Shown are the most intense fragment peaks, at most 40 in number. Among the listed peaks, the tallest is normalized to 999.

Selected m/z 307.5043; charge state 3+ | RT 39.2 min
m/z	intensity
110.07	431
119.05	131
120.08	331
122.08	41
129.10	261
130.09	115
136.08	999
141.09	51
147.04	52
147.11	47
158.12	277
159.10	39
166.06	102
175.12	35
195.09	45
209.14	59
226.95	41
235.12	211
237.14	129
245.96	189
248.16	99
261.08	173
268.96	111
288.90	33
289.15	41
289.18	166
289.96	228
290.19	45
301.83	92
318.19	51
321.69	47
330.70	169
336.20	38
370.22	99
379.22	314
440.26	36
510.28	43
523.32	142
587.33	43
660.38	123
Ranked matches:
1. YPHFKTK [99%]
Monoisotopic mass: 919.4916 Da
Precursor mass error: -0.6 ppm
Species: Homo sapiens
Measured neutral mass: 919.491 Da
Assigned peaks:
m/z 110.07: imm. H
m/z 120.08: imm. F
m/z 129.10: y1-H2O
m/z 130.09: y1-NH3
m/z 136.08: imm. Y
m/z 147.11: y1
m/z 235.12: internal PH
m/z 248.16: y2
m/z 301.83: parent-NH3^3
m/z 321.69: y5-H2O^2
m/z 330.70: y5^2
m/z 370.22: y6-H2O^2
m/z 379.22: y6^2
m/z 523.32: y4
m/z 660.38: y5

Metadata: The sample analysed here came from Homo sapiens. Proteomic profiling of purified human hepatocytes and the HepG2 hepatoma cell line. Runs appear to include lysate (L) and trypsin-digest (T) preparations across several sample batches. The enzyme used for digestion was trypsin. The fragments were produced by HCD.